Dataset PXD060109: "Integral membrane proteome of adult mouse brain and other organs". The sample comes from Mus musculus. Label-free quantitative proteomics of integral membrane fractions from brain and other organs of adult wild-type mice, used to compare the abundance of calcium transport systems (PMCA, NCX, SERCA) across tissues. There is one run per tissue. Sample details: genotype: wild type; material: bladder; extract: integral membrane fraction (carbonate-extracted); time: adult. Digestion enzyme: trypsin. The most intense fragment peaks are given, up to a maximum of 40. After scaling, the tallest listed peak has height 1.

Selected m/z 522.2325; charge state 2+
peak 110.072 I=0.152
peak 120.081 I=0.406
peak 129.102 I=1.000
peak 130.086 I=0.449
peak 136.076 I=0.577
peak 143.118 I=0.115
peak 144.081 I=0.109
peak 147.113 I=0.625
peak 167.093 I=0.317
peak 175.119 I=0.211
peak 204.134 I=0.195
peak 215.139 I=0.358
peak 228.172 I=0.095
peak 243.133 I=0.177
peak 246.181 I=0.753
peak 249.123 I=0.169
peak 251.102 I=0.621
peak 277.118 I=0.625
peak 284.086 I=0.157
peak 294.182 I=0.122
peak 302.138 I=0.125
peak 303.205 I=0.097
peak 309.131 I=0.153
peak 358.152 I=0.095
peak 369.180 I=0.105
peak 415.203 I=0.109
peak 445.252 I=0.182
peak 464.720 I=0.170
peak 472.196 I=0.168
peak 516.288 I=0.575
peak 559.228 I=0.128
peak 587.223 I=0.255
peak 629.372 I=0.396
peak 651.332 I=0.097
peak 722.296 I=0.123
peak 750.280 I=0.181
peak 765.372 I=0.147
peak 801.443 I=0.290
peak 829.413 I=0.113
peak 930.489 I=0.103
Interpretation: DYNH[Carbamidomethyl]YFK
Reliability: 90%
Modifications: carbamidomethylation on H4; Molecular formula: C49H62N12O14; Cleavages seen: 6 of 6; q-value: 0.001; Measured neutral mass: 1042.450 Da
Annotated peaks: 110.072 -> immonium H, 120.081 -> immonium F, 129.102 -> y1-18, 130.086 -> y1-17, 136.076 -> immonium Y, 147.113 -> y1, 251.102 -> a2, 294.182 -> y2, 464.720 -> y6^2, 472.196 -> internal YNH[Carbamidomethyl], 559.228 -> a4, 587.223 -> b4, 651.332 -> y4, 722.296 -> a5, 750.280 -> b5, 765.372 -> y5